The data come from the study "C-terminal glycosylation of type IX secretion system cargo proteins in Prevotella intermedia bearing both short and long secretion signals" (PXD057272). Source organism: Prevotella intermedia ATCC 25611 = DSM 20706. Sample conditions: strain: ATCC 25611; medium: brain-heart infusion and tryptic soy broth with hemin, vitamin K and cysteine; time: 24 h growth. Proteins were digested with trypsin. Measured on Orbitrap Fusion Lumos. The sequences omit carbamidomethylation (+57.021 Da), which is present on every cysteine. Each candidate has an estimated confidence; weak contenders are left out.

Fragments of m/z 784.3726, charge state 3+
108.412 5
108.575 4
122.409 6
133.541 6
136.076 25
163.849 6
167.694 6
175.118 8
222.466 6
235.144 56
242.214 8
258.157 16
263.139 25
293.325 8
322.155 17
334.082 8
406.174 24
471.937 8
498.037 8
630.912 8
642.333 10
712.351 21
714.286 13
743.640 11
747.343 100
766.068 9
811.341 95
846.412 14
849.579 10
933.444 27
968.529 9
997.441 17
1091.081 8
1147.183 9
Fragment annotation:
y1+	175.118
y2+	322.155
y5+	714.286
y6+	811.341
y6++	406.174
y8+	997.441
b2+	263.139
y2-CH4SO+	258.157
y6-CH4SO+	747.343
y7-CH4SO+	846.412
y8-CH4SO+	933.444
b13-H2O++	712.351
a2+	235.144
Y immonium	136.076
Interpretation: YVLQHKEVDNGASVPYNDM(+15.99)R - probable
Elemental formula: C101H155N29O34S | Calculated monoisotopic mass: 2350.1012 Da | Error: -2.2 ppm | Observed mass: 2350.096 Da | Order not shown by the fragments: Y1-V2, L3-A12, S13-V14, Y16-D18